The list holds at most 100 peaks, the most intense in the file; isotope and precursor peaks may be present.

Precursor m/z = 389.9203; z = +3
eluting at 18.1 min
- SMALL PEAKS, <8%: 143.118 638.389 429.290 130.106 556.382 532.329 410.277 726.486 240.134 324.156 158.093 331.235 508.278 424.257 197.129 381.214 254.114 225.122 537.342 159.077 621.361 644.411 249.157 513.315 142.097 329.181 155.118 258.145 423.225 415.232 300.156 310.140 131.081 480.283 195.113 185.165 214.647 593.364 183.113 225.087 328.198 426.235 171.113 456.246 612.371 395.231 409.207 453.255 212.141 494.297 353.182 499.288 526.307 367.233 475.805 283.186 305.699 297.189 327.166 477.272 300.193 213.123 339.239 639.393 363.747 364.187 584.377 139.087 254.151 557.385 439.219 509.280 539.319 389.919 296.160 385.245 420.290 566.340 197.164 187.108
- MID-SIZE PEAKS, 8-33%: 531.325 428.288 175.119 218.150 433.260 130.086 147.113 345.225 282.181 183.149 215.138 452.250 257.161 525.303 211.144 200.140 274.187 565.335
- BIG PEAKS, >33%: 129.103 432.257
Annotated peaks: y1-H2O (129.103); y4 (428.288); y2 (218.150); y1-NH3 (130.086); y1 (147.113); b2 (200.140); y4 isotope (429.290); y1-H2O isotope (130.106); y5 (556.382); y4-H2O (410.277); y7 (726.486); y3 (331.235); b4-H2O (424.257); b3 (329.181); y4²⁺ (214.647); b2-NH3 (183.113); b6 (612.371); b5 (499.288); b9²⁺ (475.805); b4-NH3²⁺ (213.123); y7²⁺ (363.747); prec²⁺ (584.377); y5 isotope (557.385); prec³⁺ (389.919); y8²⁺ (420.290)
Match: AKELGIKPLAK
Posterior probability: 99%
PTMs: none
Chemical formula: C54H98N14O14
Theoretical neutral mass: 1166.7387 Da
Precursor mass error: +0.3 ppm
Matched intensity: 37%
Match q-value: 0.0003
Order not fixed by the main ion series: A1-K2

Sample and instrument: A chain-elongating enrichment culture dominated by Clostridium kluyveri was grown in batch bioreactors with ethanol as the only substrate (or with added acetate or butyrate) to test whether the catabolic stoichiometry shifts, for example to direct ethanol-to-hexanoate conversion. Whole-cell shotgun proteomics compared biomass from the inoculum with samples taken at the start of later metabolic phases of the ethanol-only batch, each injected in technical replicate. Cleaved with trypsin. Setup: Q Exactive, HCD.